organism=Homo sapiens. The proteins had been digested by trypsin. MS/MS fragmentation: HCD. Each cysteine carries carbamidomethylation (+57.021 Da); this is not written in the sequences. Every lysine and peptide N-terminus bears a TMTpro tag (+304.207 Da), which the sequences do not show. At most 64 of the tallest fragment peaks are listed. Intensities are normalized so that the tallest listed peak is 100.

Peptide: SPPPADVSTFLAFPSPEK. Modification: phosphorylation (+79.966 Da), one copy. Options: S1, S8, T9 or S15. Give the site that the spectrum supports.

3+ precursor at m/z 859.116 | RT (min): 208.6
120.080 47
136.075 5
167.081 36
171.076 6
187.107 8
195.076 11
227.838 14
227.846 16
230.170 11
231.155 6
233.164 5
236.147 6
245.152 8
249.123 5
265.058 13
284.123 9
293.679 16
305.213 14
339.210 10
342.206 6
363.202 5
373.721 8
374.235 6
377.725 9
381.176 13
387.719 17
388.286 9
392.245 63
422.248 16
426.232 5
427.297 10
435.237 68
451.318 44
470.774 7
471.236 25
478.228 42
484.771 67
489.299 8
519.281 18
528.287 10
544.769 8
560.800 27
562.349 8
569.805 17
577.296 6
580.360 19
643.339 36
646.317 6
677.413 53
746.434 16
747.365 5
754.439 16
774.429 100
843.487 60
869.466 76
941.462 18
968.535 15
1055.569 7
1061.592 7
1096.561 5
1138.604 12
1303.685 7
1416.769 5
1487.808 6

y5++ at 471.236, y6++ at 544.769 and y5 at 941.462: consistent with S15, not with T9. Judged by y5++ at 471.236, y6++ at 544.769 and y5 at 941.462, the fit is to S15 and not to S8. It is S15, and not S1, that fits b1 at 392.245, y5++ at 471.236 and b6 at 869.466. The site is S15, and the peptide is written SPPPADVSTFLAFPS[Phospho]PEK.

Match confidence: 0.99
Fragment annotation: y1 = 451.318 | y2 = 580.360 | y3 = 677.413 | y3++ = 339.210 | y5 = 941.462 | y5++ = 471.236 | y6++ = 544.769 | b1 = 392.245 | b2 = 489.299 | b5 = 754.439 | b6 = 869.466 | b7 = 968.535 | b8 = 1055.569 | b10 = 1303.685 | b11 = 1416.769 | b12 = 1487.808 | y2-H2O = 562.349 | y4-H3PO4 = 746.434 | y4-H3PO4++ = 373.721 | y5-H3PO4 = 843.487 | y5-H3PO4++ = 422.248 | y7-H3PO4 = 1061.592 | b9-H2O = 1138.604 | internal VS = 187.107 | internal TF = 249.123 | internal PS[Phospho] = 265.058 | internal PAD = 284.123 | internal PPPA = 363.202 | internal PPAD = 381.176 | internal PPPAD = 478.228 | internal PPPADV = 577.296 | F immonium = 120.080 | whole tag = 305.213